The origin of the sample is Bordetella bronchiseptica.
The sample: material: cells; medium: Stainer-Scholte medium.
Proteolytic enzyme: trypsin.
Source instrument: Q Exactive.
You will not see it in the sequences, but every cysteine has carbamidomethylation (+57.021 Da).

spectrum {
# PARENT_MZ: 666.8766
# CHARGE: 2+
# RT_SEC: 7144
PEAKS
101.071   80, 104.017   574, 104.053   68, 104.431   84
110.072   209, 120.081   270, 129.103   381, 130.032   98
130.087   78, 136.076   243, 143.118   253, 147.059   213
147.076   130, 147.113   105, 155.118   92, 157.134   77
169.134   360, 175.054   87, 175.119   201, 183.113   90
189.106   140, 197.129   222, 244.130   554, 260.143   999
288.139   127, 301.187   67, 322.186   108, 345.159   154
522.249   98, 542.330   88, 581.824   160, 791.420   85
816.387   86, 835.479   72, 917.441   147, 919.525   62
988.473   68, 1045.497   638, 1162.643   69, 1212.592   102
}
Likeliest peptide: GIPVMGHVGLKPQ, medium
Observed mass: 1331.739 Da
Fragment matches: immonium Q (101.071) | immonium M (104.053) | immonium H (110.072) | a2 (143.118) | y1 (147.076) | y2 (244.130) | int VMG (288.139) | int PVMGH (522.249) | y5 (542.330) | y11^2 (581.824) | b8 (791.420) | y8 (835.479) | y11 (1162.643)